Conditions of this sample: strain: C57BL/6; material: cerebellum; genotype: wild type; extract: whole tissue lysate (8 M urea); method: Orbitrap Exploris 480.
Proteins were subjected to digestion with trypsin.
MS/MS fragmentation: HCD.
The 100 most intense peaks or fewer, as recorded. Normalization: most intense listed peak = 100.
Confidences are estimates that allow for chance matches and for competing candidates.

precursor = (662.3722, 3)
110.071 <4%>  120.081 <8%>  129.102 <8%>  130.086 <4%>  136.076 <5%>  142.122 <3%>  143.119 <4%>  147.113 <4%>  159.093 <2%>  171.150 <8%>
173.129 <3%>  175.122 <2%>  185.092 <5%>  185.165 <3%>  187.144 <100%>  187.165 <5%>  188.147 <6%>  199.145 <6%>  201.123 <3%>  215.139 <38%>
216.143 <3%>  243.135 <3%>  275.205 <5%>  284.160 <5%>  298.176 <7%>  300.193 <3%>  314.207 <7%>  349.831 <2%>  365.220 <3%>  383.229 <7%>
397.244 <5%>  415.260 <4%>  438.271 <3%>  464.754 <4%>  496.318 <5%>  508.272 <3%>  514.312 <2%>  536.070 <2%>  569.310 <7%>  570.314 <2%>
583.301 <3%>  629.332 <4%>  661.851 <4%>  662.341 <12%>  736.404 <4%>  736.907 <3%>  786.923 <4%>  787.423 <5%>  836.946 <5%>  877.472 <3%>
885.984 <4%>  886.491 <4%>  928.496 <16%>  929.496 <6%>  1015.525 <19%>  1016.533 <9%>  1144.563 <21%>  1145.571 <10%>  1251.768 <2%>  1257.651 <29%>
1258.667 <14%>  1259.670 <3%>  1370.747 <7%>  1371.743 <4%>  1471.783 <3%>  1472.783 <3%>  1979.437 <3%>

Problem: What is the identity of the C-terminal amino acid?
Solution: Lysine, symbol K.

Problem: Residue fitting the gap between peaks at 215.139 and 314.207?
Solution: The gap amounts to 99.068; the matching residue is valine (V) at residue mass 99.068.

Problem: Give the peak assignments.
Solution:
* 187.144 = a2
* 215.139 = b2
* 1257.651 = y10
* 1144.563 = y9
* 1015.525 = y8
* 928.496 = y7
* 1145.571 = y9 iso1
* 1016.533 = y8 iso1
* 171.150 = VV-CO internal
* 129.102 = y1-H2O
* 1370.747 = y11
* 314.207 = b3
* 569.310 = y4
* 199.145 = VV internal
* 929.496 = y7 iso1
* 188.147 = a2 iso1
* 136.076 = Imm-Y
* 787.423 = y13²⁺ iso1
* 496.318 = b5-H2O
* 275.205 = y2
* 185.092 = SP internal
* 736.404 = y12²⁺
* 786.923 = y13²⁺
* 885.984 = y15²⁺
* 1371.743 = y11 iso1
* 464.754 = y7²⁺
* 147.113 = y1
* 886.491 = y15²⁺ iso1
* 629.332 = y10²⁺
* 130.086 = y1-NH3
* 877.472 = y15-NH3²⁺
* 1472.783 = y12 iso1
* 216.143 = b2 iso1
* 438.271 = y3
* 508.272 = y8²⁺
* 201.123 = VT internal
* 243.135 = LE internal
* 173.129 = VT-CO internal
* 1471.783 = y12
* 736.907 = y12²⁺ iso1
* 300.193 = VVT internal
* 570.314 = y4 iso1

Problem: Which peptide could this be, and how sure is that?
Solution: TIVVTTILESPYVMYKK 0.99

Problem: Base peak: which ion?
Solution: The m/z 187.144 peak is a2, meaning the first 2 residues (TI), charge 1+, minus CO.